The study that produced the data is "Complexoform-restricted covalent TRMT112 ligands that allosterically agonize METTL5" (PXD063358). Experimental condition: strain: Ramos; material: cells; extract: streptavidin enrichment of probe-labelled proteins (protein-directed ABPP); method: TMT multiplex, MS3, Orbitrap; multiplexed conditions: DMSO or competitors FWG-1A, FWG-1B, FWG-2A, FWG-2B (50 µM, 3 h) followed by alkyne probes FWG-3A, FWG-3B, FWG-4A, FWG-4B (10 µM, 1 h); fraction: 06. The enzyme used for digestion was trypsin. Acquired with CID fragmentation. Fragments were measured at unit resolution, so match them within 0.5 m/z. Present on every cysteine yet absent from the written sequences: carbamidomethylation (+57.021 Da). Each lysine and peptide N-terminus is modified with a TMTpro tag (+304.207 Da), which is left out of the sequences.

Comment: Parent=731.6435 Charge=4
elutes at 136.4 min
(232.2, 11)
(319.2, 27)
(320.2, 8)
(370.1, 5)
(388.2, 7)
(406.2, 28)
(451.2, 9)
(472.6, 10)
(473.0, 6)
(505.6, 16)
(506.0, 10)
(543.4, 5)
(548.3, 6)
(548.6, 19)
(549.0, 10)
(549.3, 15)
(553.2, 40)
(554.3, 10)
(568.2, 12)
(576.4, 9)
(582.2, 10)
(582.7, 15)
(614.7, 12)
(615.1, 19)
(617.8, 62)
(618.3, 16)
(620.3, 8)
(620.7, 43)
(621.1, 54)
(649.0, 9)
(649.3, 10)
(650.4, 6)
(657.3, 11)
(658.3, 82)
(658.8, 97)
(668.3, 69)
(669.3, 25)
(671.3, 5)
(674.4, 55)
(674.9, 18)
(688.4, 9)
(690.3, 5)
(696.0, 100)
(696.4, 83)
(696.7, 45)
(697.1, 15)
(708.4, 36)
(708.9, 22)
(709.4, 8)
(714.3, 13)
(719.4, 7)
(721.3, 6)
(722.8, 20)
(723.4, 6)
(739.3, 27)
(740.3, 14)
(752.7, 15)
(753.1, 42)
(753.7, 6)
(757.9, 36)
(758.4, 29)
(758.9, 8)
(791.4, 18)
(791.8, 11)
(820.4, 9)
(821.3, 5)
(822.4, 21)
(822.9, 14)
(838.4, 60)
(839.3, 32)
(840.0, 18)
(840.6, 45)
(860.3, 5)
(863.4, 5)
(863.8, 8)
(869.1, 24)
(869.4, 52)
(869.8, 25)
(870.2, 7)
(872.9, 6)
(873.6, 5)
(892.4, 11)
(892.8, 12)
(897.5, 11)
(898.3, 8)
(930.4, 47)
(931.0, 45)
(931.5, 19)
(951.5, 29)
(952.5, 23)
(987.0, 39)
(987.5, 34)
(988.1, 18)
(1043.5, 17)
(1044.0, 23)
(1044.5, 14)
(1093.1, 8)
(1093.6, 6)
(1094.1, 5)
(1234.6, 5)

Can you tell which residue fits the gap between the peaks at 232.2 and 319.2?
They sit 87.0 apart, and that matches serine (S) (residue mass 87.0).

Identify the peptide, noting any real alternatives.
  DIADTYKVETDIIVADFSSGR [near certain, 99%]

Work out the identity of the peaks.
y6: 668.3
y8: 838.4
b11²⁺: 930.4
y5: 553.2
b12²⁺: 987.0
b8²⁺: 757.9
b7²⁺: 708.4
y8+i: 839.3
y9: 951.5
y4: 406.2
y3: 319.2
y7: 739.3
y6+i: 669.3
b9²⁺: 822.4
b13²⁺ or y16-H2O²⁺: 1043.5
y7+i: 740.3
y2: 232.2
y5+i: 554.3
a3: 576.4
b5 or y8-H2O: 820.4
b14²⁺: 1093.1
b4: 719.4
y4-H2O: 388.2
b10²⁺: 872.9
y7-H2O: 721.3
y7²⁺: 370.1

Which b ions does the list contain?
b4, b7, b8, b9, b10, b11, b12 and b14.